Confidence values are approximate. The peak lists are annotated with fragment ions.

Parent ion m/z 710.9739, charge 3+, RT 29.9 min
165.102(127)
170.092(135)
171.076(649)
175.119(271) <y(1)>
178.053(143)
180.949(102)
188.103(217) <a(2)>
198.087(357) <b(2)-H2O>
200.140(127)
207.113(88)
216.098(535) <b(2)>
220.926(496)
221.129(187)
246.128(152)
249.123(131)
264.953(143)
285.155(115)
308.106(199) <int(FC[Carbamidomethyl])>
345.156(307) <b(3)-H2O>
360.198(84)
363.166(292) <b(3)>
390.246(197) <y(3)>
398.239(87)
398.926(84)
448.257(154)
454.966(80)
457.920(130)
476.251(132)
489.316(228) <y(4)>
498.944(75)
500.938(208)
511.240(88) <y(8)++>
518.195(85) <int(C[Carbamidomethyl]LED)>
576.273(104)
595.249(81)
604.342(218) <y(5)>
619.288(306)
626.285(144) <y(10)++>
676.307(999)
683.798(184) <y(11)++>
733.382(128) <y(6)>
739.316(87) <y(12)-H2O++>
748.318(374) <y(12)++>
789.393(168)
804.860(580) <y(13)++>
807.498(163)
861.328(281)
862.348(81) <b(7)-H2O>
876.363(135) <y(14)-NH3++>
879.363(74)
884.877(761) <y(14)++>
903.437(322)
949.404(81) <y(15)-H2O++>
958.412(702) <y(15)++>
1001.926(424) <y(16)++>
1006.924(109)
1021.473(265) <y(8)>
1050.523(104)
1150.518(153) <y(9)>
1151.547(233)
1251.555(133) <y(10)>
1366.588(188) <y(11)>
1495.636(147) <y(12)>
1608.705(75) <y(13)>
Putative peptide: [Carbamidomethyl]-ASFC[Carbamidomethyl]LEDTEC[Carbamidomethyl]QEDVSKR - fairly confident, 85% or none of these - doubtful, 15%
Calculated monoisotopic mass: 2129.8994 Da
Backbone bonds with an ion: 14 of 16
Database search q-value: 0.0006
Observed mass: 2129.900 Da

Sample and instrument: Species sampled: Homo sapiens. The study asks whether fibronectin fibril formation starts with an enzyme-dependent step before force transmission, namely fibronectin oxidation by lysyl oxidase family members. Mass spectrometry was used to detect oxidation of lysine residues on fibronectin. For digestion, trypsin was used. Spectra were acquired by HCD fragmentation.